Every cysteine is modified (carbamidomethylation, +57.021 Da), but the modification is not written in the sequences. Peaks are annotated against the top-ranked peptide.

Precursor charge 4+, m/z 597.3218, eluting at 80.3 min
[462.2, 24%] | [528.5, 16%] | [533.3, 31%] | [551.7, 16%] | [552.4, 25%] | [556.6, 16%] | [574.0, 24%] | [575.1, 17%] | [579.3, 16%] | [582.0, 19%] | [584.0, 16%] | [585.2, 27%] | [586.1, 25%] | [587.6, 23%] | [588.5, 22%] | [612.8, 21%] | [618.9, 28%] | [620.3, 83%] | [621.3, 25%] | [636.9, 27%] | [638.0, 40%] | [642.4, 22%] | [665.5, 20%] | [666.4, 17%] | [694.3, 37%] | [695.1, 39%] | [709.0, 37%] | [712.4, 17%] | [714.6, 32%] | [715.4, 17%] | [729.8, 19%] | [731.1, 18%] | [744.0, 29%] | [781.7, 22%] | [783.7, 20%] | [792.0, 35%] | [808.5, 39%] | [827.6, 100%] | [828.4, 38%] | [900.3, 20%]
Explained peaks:
- 462.2: y4
- 533.3: y5
- 620.3: y6
- 574.0: y11(2+)
- 638.0: y12(2+)
- 694.3: y13(2+)
- 744.0: y14(2+)
- 808.5: y15(2+)
- 642.4: b6
- 900.3: b8
- 792.0: b14(2+)
- 827.6: b15(2+)
- 621.3: y6 isotope
Interpretation: IMVANIEEVLQRGEALSALDSK [0.99]
Precursor mass error: +0.3 ppm; Cleavages seen: 11 of 21; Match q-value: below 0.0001; Residues whose order the peaks leave open: I1-I6, R12-E14, L19-K22

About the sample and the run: Biological source: Mus musculus. Digestion protease: trypsin. Instrument of acquisition: Orbitrap Fusion ETD. Fragment m/z values are accurate only to about 0.5.